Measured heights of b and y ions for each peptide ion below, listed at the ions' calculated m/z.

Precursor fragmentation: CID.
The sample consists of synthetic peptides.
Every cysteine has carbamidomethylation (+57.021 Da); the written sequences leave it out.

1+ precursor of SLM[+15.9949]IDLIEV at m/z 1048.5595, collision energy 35
348.159:20 "b3"
461.243:40 "b4"
576.270:70 "b5"
689.354:400 "b6"
802.438:999 "b7"
848.443:20 "y7"
931.480:689 "b8"

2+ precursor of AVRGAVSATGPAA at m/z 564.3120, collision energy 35
258.145:160 "y3"
315.166:220 "y4"
327.214:80 "b3"
416.214:370 "y5"
435.743:30 "b10++"
455.272:60 "b5"
479.259:40 "y11++"
484.270:190 "b11++"
487.251:150 "y6"
519.788:999 "b12++"
528.793:160 "y12++"
554.341:470 "b6"
574.283:150 "y7"
641.373:150 "b7"
673.352:50 "y8"
712.410:500 "b8"
744.389:10 "y9"
801.410:50 "y10"
813.458:370 "b9"
870.479:400 "b10"
957.511:20 "y11"

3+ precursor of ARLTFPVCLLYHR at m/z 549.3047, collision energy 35
156.593:30 "y2++"
171.118:20 "b3++"
175.119:60 "y1"
228.146:50 "b2"
238.124:20 "y3++"
294.666:100 "y4++"
295.176:30 "b5++"
312.178:190 "y2"
341.230:10 "b3"
343.703:380 "b6++"
351.208:60 "y5++"
393.237:140 "b7++"
431.224:649 "y6++"
442.277:60 "b4"
473.252:210 "b8++"
475.241:999 "y3"
480.758:80 "y7++"
529.284:599 "y8++"
586.336:140 "b10++"
588.325:749 "y4"
589.346:879 "b5"
602.818:90 "y9++"
653.342:80 "y10++"
667.868:90 "b11++"
686.398:110 "b6"
701.409:639 "y5"
709.884:140 "y11++"
736.398:290 "b12++"
785.467:569 "b7"
787.935:20 "y12++"
861.440:759 "y6"
945.497:210 "b8"
960.508:50 "y7"
1057.561:20 "y8"
1058.582:150 "b9"
1171.666:40 "b10"
1334.729:10 "b11"

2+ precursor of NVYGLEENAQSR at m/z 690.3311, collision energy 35
262.151:136 "y2"
352.670:11 "y6++"
390.210:204 "y3"
417.191:23 "y7++"
434.203:23 "b4"
461.247:238 "y4"
502.244:23 "y9++"
547.287:34 "b5"
575.290:647 "y5"
583.775:45 "y10++"
633.310:79 "y11++"
676.330:193 "b6"
704.332:999 "y6"
805.373:136 "b7"
919.416:57 "b8"
946.459:11 "y8"
990.453:79 "b9"
1118.511:79 "b10"
1205.543:45 "b11"

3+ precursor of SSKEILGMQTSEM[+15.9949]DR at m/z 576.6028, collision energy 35
175.071:42 "b2"
290.146:111 "y2"
303.166:42 "b3"
327.132:125 "y5++"
329.692:55 "b6++"
358.203:42 "b7++"
377.655:291 "y6++"
423.723:458 "b8++"
432.209:402 "b4"
437.181:180 "y3"
441.685:402 "y7++"
487.752:624 "b9++"
507.205:166 "y8++"
535.716:611 "y9++"
538.276:680 "b10++"
545.293:361 "b5"
566.224:638 "y4"
592.258:222 "y10++"
646.314:125 "b12++"
648.800:28 "y11++"
653.256:999 "y5"
658.377:666 "b6"
713.321:55 "y12++"
715.398:236 "b7"
719.831:139 "b13++"
754.304:930 "y6"
777.345:194 "b14++"
820.885:14 "y14++"
846.439:500 "b8"
882.362:250 "y7"
974.498:264 "b9"
1070.424:14 "y9"
1075.545:28 "b10"

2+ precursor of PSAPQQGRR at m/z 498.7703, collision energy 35
175.119:260 "y1"
185.092:60 "b2"
256.129:70 "b3"
322.683:30 "y5++"
331.220:20 "y2"
371.209:340 "y6++"
388.242:100 "y3"
406.728:170 "y7++"
411.714:70 "b8++"
450.244:340 "y8++"
481.241:999 "b5"
516.300:210 "y4"
609.299:110 "b6"
644.359:10 "y5"
666.321:40 "b7"
741.411:70 "y6"
822.422:250 "b8"
899.481:20 "y8"

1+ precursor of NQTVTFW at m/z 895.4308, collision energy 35
344.156:61 "b3"
352.166:45 "y2"
443.225:166 "b4"
453.213:45 "y3"
544.273:272 "b5"
552.282:76 "y4"
653.329:182 "y5"
691.341:999 "b6"

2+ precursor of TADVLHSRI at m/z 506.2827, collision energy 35
173.092:140 "b2"
256.651:80 "y4++"
288.203:699 "y2"
313.193:90 "y5++"
362.685:260 "b7++"
375.235:519 "y3"
387.187:290 "b4"
420.240:999 "y7++"
440.735:709 "b8++"
455.759:210 "y8++"
500.271:60 "b5"
512.294:769 "y4"
625.378:889 "y5"
637.330:240 "b6"
724.446:270 "y6"
839.473:340 "y7"

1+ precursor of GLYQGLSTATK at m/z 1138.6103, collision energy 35
319.198:40 "y3"
420.245:340 "y4"
462.235:100 "b4"
507.277:899 "y5"
519.256:110 "b5"
620.361:240 "y6"
632.340:360 "b6"
677.383:959 "y7"
719.372:190 "b7"
805.441:380 "y8"
820.420:140 "b8"
891.457:260 "b9"
968.505:999 "y9"
992.505:410 "b10"
1081.589:60 "y10"

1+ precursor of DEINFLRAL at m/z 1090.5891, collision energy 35
358.161:10 "b3"
472.204:20 "b4"
619.393:80 "y5"
732.356:20 "b6"
733.436:40 "y6"
846.520:500 "y7"
888.457:220 "b7"
959.495:90 "b8"
975.562:999 "y8"